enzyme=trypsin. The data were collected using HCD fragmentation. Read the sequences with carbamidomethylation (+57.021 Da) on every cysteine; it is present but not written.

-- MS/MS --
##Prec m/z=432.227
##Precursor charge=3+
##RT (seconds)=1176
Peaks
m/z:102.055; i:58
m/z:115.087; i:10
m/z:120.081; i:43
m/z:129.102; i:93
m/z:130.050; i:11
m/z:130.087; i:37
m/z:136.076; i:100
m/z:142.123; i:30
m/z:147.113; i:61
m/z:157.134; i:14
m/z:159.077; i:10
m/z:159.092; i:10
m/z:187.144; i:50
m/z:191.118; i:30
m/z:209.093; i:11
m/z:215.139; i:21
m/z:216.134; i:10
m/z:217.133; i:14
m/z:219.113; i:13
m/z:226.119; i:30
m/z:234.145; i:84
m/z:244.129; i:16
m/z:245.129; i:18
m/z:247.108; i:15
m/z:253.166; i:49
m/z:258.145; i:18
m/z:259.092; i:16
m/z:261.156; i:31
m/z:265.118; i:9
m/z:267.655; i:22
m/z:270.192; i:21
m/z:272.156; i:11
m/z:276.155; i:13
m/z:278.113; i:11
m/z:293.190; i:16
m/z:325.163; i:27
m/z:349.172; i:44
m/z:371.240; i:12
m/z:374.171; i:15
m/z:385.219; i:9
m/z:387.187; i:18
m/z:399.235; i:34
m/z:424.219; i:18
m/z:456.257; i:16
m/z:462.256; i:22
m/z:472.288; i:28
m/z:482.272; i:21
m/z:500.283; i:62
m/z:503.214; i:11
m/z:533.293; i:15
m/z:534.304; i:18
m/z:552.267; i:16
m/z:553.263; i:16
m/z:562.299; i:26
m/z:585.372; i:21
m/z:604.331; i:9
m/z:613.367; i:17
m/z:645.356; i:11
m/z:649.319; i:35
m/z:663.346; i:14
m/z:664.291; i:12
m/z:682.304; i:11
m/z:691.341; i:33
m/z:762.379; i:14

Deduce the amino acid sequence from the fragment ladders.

A neutral mass of 1293.659 Da follows from the precursor at m/z 432.227 with charge 3+.

Reading the y ions from the C-terminus, with water plus a proton (19.018) as the start:
y1 147.113: +128.095 = K
y2 261.156: +114.043 = N
y3 424.219: +163.063 = Y
y4 553.263: +129.044 = E
y5 682.304: +129.041 = E
How far from the last y ion to MH+? 612.36 = an unread stretch

Series: b; read from: N-terminus; start: a proton (1.007):
b2 270.192: +269.185 = a gap, perhaps L/I + R
b3 399.235: +129.043 = E
b4 500.283: +101.048 = T
b5 613.367: +113.084 = L/I

Together the steps give {269.185}ETLEEYNK, with each open stretch written as its mass. I and L are not distinguished.

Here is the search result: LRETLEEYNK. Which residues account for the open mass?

269.185 Da is LR, whose residues add up to 269.185.
Its calculated mass is 1293.656 Da, and the precursor gives 1293.659.

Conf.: near certain, 99%
Identified fragments: imm(E) = 102.06 | y1-H2O = 129.10 | y1-NH3 = 130.09 | imm(Y) = 136.08 | y1 = 147.11 | b3-H2O²⁺ = 191.12 | y2-NH3 = 244.13 | b2-NH3 = 253.17 | y2 = 261.16 | b2 = 270.19 | a3 = 371.24 | b3 = 399.24 | y3 = 424.22 | a4 = 472.29 | b4-H2O = 482.27 | b4 = 500.28 | y4 = 553.26 | a5 = 585.37 | b5 = 613.37 | y5-H2O = 664.29 | y5 = 682.30